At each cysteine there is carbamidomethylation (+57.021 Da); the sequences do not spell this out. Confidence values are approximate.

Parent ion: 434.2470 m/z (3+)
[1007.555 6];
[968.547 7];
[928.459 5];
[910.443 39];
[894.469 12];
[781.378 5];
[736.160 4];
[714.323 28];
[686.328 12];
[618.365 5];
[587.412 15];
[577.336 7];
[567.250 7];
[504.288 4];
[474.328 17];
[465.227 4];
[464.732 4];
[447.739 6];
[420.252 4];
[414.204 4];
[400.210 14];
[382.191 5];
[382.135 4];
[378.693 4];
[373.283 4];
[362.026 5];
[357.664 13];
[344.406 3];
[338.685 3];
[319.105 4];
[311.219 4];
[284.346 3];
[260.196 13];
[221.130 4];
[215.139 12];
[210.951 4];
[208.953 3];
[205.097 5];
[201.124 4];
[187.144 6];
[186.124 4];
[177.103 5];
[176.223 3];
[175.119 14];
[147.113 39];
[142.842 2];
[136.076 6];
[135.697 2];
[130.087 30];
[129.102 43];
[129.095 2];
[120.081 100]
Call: FGKEDHITLIK
Match confidence: 99%
Calculated mass: 1299.7187 Da | Mass error: +0.4 ppm | Intensity explained: 75% | Source protein: Proteasome activator complex subunit 4B-like (LOC113498779, A0A7E5W289) | Precursor neutral mass: 1299.719 Da | Residues the ladder does not order: D5-H6
What each peak is:
147.113 y(1)
260.196 y(2)
373.283 y(3)
187.144 y(3)++
474.328 y(4)
587.412 y(5)
420.252 y(7)++
968.547 y(8)
577.336 y(10)++
205.097 b(2)
714.323 b(6)
357.664 b(6)++
414.204 b(7)++
928.459 b(8)
464.732 b(8)++
129.102 y(1)-H2O
130.087 y(1)-NH3
910.443 b(8)-H2O
177.103 a(2)
686.328 a(6)
186.124 int(GK)
215.139 int(IT)
382.135 int(EDH)
120.081 immonium F

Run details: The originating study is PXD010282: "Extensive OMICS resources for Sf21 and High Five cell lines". Species in the dataset: Spodoptera frugiperda and Trichoplusia ni. Experimental condition: strain: High Five; material: cells; extract: tryptic peptides, high pH reversed-phase prefractionated; method: MaxQuant Andromeda peak list, HCD FTMS. Proteins were cut into peptides with trypsin. These are deconvoluted peaks, so an ion of higher charge, the precursor included, can appear at its 1+ m/z.